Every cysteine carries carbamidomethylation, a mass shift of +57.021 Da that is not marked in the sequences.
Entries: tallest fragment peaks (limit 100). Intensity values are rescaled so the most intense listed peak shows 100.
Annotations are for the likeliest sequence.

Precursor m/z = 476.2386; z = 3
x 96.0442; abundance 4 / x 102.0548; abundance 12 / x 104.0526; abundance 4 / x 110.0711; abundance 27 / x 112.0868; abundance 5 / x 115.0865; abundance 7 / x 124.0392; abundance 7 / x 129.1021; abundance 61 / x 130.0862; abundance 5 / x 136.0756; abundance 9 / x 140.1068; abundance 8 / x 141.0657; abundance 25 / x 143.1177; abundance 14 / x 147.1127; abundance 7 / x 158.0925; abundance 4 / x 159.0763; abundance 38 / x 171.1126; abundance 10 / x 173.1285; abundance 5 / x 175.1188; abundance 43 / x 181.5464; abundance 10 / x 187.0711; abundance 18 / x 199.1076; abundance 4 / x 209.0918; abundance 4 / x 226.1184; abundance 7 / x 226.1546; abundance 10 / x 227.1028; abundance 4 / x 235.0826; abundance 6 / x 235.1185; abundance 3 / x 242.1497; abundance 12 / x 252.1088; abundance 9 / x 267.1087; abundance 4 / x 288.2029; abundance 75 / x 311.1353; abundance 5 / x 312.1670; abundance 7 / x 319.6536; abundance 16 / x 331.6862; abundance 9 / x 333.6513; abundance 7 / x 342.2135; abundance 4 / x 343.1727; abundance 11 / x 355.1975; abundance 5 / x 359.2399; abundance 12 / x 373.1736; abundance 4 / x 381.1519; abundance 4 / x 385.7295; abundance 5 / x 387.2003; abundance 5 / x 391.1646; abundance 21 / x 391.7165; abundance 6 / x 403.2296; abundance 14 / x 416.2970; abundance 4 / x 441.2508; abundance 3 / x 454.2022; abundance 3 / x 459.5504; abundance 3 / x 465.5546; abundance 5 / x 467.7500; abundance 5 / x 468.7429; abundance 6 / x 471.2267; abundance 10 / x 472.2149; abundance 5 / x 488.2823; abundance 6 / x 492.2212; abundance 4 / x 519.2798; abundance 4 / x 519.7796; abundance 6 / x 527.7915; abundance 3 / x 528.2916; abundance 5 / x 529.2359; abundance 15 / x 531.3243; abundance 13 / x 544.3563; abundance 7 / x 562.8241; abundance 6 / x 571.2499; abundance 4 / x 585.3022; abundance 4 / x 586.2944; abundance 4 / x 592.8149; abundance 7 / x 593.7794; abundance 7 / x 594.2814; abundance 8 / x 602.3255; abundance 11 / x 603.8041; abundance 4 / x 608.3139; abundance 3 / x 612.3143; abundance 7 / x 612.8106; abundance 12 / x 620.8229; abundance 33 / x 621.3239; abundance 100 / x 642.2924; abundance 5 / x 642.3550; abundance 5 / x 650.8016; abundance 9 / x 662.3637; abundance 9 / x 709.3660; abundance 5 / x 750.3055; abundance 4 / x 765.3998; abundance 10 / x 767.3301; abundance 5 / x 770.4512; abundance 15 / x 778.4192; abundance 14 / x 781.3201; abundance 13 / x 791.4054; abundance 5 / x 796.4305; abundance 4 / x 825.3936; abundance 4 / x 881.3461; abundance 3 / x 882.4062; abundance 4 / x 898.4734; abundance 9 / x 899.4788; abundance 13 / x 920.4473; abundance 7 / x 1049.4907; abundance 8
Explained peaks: {"175.12": "y1 +R", "359.24": "y2 +K[+56.0262]", "488.28": "y3 +E", "602.33": "y4 +N", "898.47": "y7 +PAQ", "527.79": "y8²⁺ +R", "620.82": "y10²⁺ +GE", "187.07": "b2 +GE", "529.24": "b5 +GER", "158.09": "y1-NH3", "342.21": "y2-NH3", "585.30": "y4-NH3", "519.28": "y8-NH3²⁺", "612.31": "y10-NH3²⁺", "159.08": "a2", "343.17": "int. GER", "472.21": "int. EGER", "102.05": "E immonium", "112.09": "R-NH3 immonium"}
Match: GEGERPAQNEK[+56.0262]R
Confidence in the match: highly likely
Modified residues: propionylation on K11; Formula: C57H95N21O22; Error: -1.5 ppm; Bond coverage: 7 of 11; Protein's organism: Homo sapiens

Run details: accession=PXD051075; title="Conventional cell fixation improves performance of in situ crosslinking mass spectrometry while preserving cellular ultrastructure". The study covers Escherichia coli and Homo sapiens. The study tests whether pre-fixing cells with 4% formaldehyde, optionally followed by Triton X-100 permeabilization, preserves cell structure and improves in situ protein labeling and crosslinking for crosslinking mass spectrometry. These runs are monovalent NHS-ester labeling experiments in A549 lung carcinoma cells, comparing live cells with formaldehyde-fixed and fixed plus permeabilized cells, to measure the percent of the proteome labeled. Experimental condition: strain: A549; material: cells; treatment: 4% formaldehyde fixation; dose: 1 mM labeling reagent; time: 30 min labeling; medium: Ham's F-12K with 10% FBS. Proteolytic enzyme: trypsin. Tandem mass spectra were obtained on Orbitrap Eclipse by means of HCD fragmentation.